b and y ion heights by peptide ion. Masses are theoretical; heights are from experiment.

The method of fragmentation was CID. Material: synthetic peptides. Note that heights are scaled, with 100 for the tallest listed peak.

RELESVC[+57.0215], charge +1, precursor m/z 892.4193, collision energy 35
286.151 6 b2+
365.149 2 y3+
399.235 8 b3+
528.278 63 b4+
615.310 42 b5+
714.378 100 b6+
736.318 1 y6+

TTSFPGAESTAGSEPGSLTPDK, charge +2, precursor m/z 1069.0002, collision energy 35
359.193 8 y3+
437.203 1 b4+
460.240 5 y4+
534.256 1 b5+
573.324 2 y5+
579.786 1 y12++
591.277 2 b6+
660.356 3 y6+
662.314 1 b7+
717.378 2 y7+
791.357 4 b8+
814.430 43 y8+
850.902 100 y18++
878.389 5 b9+
924.437 22 y19++
943.473 11 y9+
967.953 12 y20++
979.437 5 b10+
1018.476 2 y21++
1030.505 9 y10+
1050.474 31 b11+
1087.527 24 y11+
1158.564 14 y12+
1194.527 2 b13+
1259.611 8 y13+
1323.570 12 b14+
1346.643 21 y14+
1420.623 1 b15+
1475.686 10 y15+
1546.723 4 y16+
1603.745 3 y17+
1677.760 6 b18+
1700.797 20 y18+
1778.808 9 b19+
1990.888 2 b21+

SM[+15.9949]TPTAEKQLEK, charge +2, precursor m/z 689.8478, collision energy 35
235.075 14 b2+
276.155 5 y2+
336.122 17 b3+
389.239 7 y3+
473.764 2 y8++
517.298 10 y4+
522.290 43 y9++
572.814 55 y10++
605.260 2 b6+
645.393 21 y5+
646.332 10 y11++
734.303 2 b7+
774.436 12 y6+
845.473 10 y7+
946.520 7 y8+
990.456 5 b9+
1043.573 100 y9+
1103.540 10 b10+
1144.621 21 y10+
1232.583 14 b11+

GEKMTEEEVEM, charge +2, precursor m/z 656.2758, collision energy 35
279.101 19 y2+
315.166 4 b3+
378.169 8 y3+
446.207 9 b4+
467.695 6 b8++
507.212 16 y4+
517.229 11 b9++
547.254 18 b5+
563.244 9 y9++
581.750 59 b10++
627.765 52 y10++
636.255 18 y5+
676.297 25 b6+
765.297 12 y6+
805.340 32 b7+
866.345 8 y7+
934.382 32 b8+
997.385 10 y8+
1033.451 100 b9+
1125.480 4 y9+
1162.493 36 b10+

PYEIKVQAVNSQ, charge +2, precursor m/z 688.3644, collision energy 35
234.108 13 y2+
261.123 13 b2+
348.151 21 y3+
390.166 20 b3+
429.740 4 b7++
447.220 10 y4+
465.258 2 b8++
503.250 22 b4+
514.792 2 b9++
518.257 33 y5+
558.306 5 y10++
571.814 10 b10++
615.330 38 b11++
631.345 22 b5+
639.838 6 y11++
646.315 19 y6+
730.413 28 b6+
745.384 14 y7+
858.472 63 b7+
873.479 29 y8+
929.509 30 b8+
986.563 26 y9+
1028.578 100 b9+
1115.605 27 y10+
1142.620 27 b10+
1229.652 20 b11+
1278.669 2 y11+

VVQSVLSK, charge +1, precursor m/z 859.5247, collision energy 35
327.203 43 b3+
347.229 98 y3+
414.235 59 b4+
446.297 50 y4+
513.303 74 b5+
533.329 100 y5+
626.387 81 b6+
661.388 87 y6+
713.419 39 b7+
760.456 17 y7+